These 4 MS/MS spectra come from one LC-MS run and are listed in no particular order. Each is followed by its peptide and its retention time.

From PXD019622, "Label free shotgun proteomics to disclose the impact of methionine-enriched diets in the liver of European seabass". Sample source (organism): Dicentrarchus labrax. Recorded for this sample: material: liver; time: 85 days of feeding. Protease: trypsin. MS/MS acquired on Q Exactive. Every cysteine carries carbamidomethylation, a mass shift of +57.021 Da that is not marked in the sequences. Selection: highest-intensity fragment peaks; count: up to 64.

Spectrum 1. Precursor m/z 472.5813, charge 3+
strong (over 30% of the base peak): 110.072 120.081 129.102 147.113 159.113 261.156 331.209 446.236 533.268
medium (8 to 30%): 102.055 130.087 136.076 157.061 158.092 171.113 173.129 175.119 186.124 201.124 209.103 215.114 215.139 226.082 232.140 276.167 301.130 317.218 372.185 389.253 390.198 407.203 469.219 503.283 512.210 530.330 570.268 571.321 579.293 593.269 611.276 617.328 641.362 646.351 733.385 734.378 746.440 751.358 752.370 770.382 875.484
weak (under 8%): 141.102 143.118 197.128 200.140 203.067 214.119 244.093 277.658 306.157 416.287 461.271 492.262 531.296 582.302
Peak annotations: 120.081 = immonium F, 129.102 = y1-H2O, 110.072 = immonium H, 159.113 = y3^2+, 147.113 = y1, 130.087 = y1-NH3, 593.269 = b6-H2O, 530.330 = y5, 317.218 = y3, 512.210 = b5, 641.362 = y6-NH3, 611.276 = b6, 416.287 = y4, 203.067 = b2
Rank 1: SDAHTVFQNVGLK
Chance of being right: 99%
Elution time: 57.2 minutes

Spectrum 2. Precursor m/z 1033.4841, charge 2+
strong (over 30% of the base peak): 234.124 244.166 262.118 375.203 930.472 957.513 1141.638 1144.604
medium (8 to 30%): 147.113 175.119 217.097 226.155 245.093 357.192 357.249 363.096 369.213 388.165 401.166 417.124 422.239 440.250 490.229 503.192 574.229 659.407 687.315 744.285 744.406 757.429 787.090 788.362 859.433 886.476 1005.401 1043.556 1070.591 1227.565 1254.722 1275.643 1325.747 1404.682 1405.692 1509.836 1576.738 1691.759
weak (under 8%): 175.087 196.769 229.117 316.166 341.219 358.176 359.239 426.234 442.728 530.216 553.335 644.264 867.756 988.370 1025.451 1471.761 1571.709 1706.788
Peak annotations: 234.124 = a2, 244.166 = y2, 262.118 = b2, 930.472 = y8, 375.203 = b3, 1144.604 = y10, 859.433 = y7, 357.249 = y3, 1043.556 = y9, 1691.759 = y15, 744.406 = y6, 503.192 = int. DCNL, 226.155 = y2-H2O, 417.124 = int. DGDE, 401.166 = int. LDGD, 388.165 = int. CNL, 1275.643 = y11, 357.192 = b3-H2O, 1405.692 = y12 isotope, 147.113 = y1, 490.229 = b4, 1576.738 = y14, 1404.682 = y12, 1005.401 = b9-H2O, 245.093 = b2-NH3, 341.219 = int. NLL, 644.264 = b6-H2O, 229.117 = int. LD, 358.176 = b3-NH3
Rank 1: NFLDGDEMTLADCNLLPK
Chance of being right: 99%
Elution time: 137.8 minutes

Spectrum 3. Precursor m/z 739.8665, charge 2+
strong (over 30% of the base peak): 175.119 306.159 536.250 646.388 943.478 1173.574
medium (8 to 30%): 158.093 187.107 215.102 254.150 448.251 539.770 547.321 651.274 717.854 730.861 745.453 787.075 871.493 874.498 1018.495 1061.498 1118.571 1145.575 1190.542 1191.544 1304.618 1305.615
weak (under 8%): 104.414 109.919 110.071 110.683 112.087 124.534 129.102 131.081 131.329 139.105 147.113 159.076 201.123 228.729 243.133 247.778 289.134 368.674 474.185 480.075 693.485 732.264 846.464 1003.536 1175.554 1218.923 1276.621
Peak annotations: 306.159 = y2, 175.119 = y1, 1173.574 = b11, 536.250 = y4, 943.478 = b9, 539.770 = y9^2+, 254.150 = b3-H2O, 1061.498 = y9-NH3, 730.861 = precursor-H2O^2+, 1145.575 = a11, 1305.615 = b12 isotope, 1304.618 = b12, 1191.544 = y10-NH3 isotope, 158.093 = y1-NH3, 1190.542 = y10-NH3, 651.274 = y5, 1276.621 = a12, 159.076 = b2, 201.123 = int. SL, 243.133 = int. LE, 289.134 = y2-NH3, 112.087 = immonium R-NH3, 131.081 = a2
Rank 1: ASLEGTLRDTEMR
Chance of being right: 99%
Elution time: 50.3 minutes

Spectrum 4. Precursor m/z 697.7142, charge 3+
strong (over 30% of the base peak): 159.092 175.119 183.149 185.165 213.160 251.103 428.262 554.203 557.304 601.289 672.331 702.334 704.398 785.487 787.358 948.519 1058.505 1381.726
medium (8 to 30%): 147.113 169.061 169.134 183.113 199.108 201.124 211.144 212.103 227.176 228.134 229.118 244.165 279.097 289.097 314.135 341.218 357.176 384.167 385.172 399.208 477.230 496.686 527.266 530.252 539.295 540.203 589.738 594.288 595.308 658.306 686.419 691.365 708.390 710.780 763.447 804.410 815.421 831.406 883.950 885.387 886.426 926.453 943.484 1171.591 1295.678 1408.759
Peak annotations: 213.160 = b2, 185.165 = a2, 1381.726 = y12, 702.334 = y6, 1058.505 = y9, 175.119 = y1, 601.289 = y5, 943.484 = y8, 314.135 = int. PTD, 385.172 = int. PTDA, 530.252 = y4, 357.176 = int. LDQ, 399.208 = y3, 1171.591 = y10, 815.421 = y7, 691.365 = y12^2+, 595.308 = int. PTDAPI, 926.453 = y8-NH3
Rank 1: IVLPTDAPILDQITAMHSR
Chance of being right: 99%
Elution time: 125.5 minutes